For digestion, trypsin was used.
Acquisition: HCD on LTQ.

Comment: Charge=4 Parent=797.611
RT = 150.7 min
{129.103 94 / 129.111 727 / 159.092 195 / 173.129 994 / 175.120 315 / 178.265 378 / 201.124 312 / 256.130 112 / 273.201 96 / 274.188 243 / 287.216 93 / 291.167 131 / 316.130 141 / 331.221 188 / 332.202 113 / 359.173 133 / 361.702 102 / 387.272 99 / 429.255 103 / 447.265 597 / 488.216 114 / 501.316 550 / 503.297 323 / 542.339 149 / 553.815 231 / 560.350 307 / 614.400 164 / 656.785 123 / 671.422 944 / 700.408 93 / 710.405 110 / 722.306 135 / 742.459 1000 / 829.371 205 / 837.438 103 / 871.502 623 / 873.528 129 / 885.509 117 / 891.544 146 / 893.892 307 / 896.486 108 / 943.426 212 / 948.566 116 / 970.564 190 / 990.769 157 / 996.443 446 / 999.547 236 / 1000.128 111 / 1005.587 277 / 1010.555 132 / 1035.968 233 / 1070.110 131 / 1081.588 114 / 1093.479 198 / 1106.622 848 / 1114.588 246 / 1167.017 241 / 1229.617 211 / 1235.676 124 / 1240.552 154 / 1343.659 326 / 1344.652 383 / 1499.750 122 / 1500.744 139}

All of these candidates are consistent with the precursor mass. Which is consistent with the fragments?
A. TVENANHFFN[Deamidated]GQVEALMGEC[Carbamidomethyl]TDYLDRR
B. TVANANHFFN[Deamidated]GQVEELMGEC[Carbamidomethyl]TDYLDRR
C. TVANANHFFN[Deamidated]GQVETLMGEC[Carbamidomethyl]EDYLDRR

Choice C, TVANANHFFN[Deamidated]GQVETLMGEC[Carbamidomethyl]EDYLDRR. For the b and y ions, the match counts are 5 for A, 12 for B and 14 for C.

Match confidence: near certain, 98%
Labelled peaks: 175.120: y(1) +R; 331.221: y(2) +R; 361.702: y(5)++ +YLD; 656.785: y(10)++; 722.306: y(11)++ +M; 829.371: y(13)++ +TL; 893.892: y(14)++ +E; 943.426: y(15)++ +V; 1035.968: y(17)++ +GQ; 1093.479: y(18)++ +N[Deamidated]; 1167.017: y(19)++ +F; 1240.552: y(20)++ +F; 996.443: y(25)+++; 201.124: b(2) +TV; 173.129: a(2)